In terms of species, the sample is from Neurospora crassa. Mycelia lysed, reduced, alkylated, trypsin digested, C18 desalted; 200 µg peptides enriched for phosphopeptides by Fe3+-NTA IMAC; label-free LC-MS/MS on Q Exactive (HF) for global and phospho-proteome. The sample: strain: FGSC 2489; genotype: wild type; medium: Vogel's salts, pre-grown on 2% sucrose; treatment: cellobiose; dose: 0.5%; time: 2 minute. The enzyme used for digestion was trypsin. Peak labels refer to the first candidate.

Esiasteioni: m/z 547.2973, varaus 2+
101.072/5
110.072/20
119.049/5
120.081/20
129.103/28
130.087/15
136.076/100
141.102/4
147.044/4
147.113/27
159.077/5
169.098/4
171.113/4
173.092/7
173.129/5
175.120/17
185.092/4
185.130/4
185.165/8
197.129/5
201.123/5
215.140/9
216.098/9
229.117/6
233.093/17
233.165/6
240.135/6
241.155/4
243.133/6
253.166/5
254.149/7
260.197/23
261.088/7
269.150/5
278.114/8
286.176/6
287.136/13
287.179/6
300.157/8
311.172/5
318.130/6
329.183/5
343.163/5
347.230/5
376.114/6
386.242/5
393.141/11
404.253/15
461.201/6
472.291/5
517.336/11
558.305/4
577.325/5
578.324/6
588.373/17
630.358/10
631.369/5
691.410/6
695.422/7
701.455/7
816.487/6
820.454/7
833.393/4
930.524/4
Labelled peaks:
147.113  y1 +K
260.197  y2 +I
347.230  y3 +S
404.253  y4 +G
517.336  y5 +I
588.373  y6 +A
701.455  y7 +L
816.487  y8 +D
930.524  y9 +N
278.114  b2 +YN
393.141  b3 +D
129.103  y1-H2O
130.087  y1-NH3
386.242  y4-H2O
286.176  y6-NH3^2+
261.088  b2-NH3
376.114  b3-NH3
171.113  IG internal
173.129  SI-CO internal
185.130  LA internal
201.123  SI internal
229.117  DL internal
300.157  DLA internal
329.183  AIGS internal
343.163  NDL internal
136.076  imm(Y)
Proposed sequence: YNDLAIGSIK [very high]
Chemical formula: C49H80N12O16 | Monoisotopic mass: 1092.5815 Da | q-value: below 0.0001 | Species: Neurospora crassa